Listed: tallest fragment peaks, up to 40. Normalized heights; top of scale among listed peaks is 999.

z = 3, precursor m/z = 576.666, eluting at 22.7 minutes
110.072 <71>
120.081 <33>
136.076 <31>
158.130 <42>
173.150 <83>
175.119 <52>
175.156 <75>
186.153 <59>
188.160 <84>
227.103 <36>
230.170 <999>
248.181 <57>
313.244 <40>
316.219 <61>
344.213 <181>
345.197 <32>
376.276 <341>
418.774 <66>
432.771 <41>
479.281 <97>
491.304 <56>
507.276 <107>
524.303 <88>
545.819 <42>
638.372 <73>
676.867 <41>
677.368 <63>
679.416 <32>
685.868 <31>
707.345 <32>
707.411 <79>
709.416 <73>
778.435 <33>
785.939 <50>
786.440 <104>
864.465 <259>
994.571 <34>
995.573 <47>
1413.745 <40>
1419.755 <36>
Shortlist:
#1 [+229.1629]-NYK[+229.1629]PEFDK[+229.1629] (99%)
Modifications: a TMT 6/10/11-plex tag on the N-terminus, a TMT 6/10/11-plex tag on K3 and a TMT 6/10/11-plex tag on K8 | Calculated monoisotopic mass: 1726.9863 Da | Explained intensity: 64% | Bond coverage: 6 of 7 | Source protein: Isocitrate dehydrogenase [NADP] (idh2, Q7ZUP6) | Precursor neutral mass: 1726.976 Da | Order not fixed by the main ion series: P4-E5
Fragment annotation: immonium F = 120.081, immonium Y = 136.076, tag ion = 230.170, a1 = 316.219, b1 = 344.213, y1 = 376.276, b3++ = 432.771, a2 = 479.281, y2 = 491.304, b2 = 507.276, b5++ = 545.819, y3 = 638.372, b7++ = 676.867, b7++ M+1 = 677.368, y5 = 864.465

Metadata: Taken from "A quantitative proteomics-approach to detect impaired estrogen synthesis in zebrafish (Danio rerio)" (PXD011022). Source species: Danio rerio. The sample: material: testis; time: 21 days exposure. Protein digestion was performed with trypsin. Source instrument: Q Exactive.